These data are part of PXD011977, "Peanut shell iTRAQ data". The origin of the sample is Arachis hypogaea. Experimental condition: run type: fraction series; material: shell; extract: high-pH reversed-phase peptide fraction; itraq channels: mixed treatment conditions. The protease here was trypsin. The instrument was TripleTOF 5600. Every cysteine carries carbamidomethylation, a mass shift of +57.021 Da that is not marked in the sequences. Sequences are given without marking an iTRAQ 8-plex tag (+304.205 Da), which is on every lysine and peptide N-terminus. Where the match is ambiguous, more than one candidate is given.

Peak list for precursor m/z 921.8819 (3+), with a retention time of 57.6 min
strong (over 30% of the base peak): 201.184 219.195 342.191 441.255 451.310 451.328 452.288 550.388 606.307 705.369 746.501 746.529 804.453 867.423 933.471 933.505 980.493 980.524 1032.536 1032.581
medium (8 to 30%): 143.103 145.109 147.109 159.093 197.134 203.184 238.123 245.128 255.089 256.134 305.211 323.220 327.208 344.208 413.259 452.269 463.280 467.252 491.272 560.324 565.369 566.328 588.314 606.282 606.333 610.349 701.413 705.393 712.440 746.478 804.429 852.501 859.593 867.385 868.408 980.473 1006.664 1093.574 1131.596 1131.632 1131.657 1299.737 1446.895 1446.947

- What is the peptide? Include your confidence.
  GEDVVEVVVSPPFVFLPVVK
Estimated confidence: confident

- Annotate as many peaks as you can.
  933.471,b6
746.501,y4
1032.536,b7
606.307,b3
705.369,b4
451.310,y1
550.388,y2
1131.632,b8
1006.664,y6
804.429,b5
491.272,b2
859.593,y5
588.314,int PPFVF
1446.895,y10
305.211,tag ion
463.280,a2

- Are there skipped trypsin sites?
  No.

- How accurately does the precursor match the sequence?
  We calculate m/z 921.8767, so the error is +5.6 ppm.